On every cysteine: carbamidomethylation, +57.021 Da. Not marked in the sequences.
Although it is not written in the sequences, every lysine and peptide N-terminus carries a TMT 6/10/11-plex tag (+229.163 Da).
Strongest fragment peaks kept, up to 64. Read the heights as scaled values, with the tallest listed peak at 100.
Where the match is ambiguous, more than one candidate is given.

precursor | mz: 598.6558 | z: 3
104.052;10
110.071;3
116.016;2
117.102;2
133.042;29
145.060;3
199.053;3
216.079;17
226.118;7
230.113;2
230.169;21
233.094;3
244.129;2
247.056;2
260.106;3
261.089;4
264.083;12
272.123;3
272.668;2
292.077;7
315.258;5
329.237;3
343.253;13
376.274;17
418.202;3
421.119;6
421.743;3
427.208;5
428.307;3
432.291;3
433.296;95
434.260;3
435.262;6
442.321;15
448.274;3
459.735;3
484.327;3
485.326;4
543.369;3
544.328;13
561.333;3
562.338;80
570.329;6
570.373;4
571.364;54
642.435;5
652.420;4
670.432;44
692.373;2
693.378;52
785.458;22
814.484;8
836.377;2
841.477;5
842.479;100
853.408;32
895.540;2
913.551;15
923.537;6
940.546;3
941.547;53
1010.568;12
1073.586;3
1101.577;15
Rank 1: IVEVN[Deamidated]GVCMEGK
Confidence: confident, 99%
Modified residues: deamidation on N5
Elemental formula: C71[13C]8H134N16[15N]2O24S2
Calculated monoisotopic mass: 1792.9469 Da
Error: -0.7 ppm
Intensity explained: 87%
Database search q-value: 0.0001
Taxon: Felis catus
Order not shown by the fragments: none
Peak identities: 842.479 = b6 | 433.296 = y2 | 562.338 = y3 | 571.364 = b3 | 941.547 = b7 | 693.378 = y4 | 670.432 = b4 | 853.408 = y5 | 133.042 = imm(C(cam)) | 785.458 = b5 | 230.169 = tag ion | 376.274 = y1 | 442.321 = b2 | 913.551 = a7 | 1101.577 = b8 | 544.328 = y3-18 | 343.253 = b1 | 264.083 = int. CM-28 | 104.052 = imm(M) | 814.484 = a6 | 292.077 = int. CM | 421.119 = int. CME | 923.537 = b7-18 | 315.258 = a1 | 642.435 = a4 | 427.208 = y5^2 | 652.420 = b4-18 | 261.089 = int. ME | 233.094 = int. ME-28 | 1073.586 = a8 | 272.123 = int. VN[Deamidated]G | 260.106 = int. VC | 418.202 = y5-18^2 | 543.369 = a3 | 272.668 = y3-18^2 | 836.377 = y5-17

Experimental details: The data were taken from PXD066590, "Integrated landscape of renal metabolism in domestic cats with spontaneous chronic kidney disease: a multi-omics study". Sampled organism(s): Felis catus. Proteins were digested with trypsin. Instrument: Orbitrap Fusion Lumos.